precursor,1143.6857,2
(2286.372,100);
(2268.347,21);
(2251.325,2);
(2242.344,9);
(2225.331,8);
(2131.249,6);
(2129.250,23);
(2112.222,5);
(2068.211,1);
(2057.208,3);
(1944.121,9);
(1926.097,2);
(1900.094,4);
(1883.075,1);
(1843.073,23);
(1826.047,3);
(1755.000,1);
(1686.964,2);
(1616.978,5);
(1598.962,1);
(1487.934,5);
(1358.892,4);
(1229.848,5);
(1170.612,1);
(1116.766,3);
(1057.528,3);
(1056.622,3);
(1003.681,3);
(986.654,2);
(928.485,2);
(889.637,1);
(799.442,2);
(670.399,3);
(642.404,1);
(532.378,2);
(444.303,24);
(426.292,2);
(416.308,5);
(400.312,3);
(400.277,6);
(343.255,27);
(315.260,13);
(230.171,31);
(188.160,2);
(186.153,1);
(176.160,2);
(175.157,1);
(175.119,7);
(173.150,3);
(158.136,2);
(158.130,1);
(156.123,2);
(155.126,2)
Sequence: [TMT6plex]-LTPEEEEILNK[TMT6plex]K[TMT6plex]R (confidence 99%)
Modified residues: a TMT 6/10/11-plex tag on the N-terminus, a TMT 6/10/11-plex tag on K11 and a TMT 6/10/11-plex tag on K12 | Calculated mass: 2285.3563 Da | Precursor error: +0.2 ppm | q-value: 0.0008 | Source protein: Small ribosomal subunit protein eS8 (RPS8, P62241) | Stretches of unproven order: P3-E4
Fragment annotation:
mz,ion
175.119,y1
230.171,intact tag
315.260,a1
343.255,b1
416.308,a2
426.292,b2-H2O
444.303,b2
532.378,y2
642.404,a4
670.399,b4
799.442,b5
889.637,y3
928.485,b6
986.654,y4-NH3
1003.681,y4
1056.622,b12++
1057.528,b7
1116.766,y5
1170.612,b8
1229.848,y6
1358.892,y7
1487.934,y8
1598.962,y9-H2O
1616.978,y9
1755.000,b11
1826.047,y11-NH3
1843.073,y11
1926.097,y12-H2O
1944.121,y12
2286.372,parent

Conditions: Sample source (organism): Homo sapiens. Recorded for this sample: strain: iPSC line with NKX2-1 GFP and SFTPC tdTomato reporters; material: iPSC-derived alveolar epithelial type 2 cells; genotype: doxycycline-inducible KRAS G12D in AAVS1; extract: whole proteome; tmt mix: doxycycline vs vehicle. Protein cleavage by trypsin. Acquisition was done on Q Exactive HF-X. Fragment peaks have been charge-reduced to 1+ wherever their charge could be determined.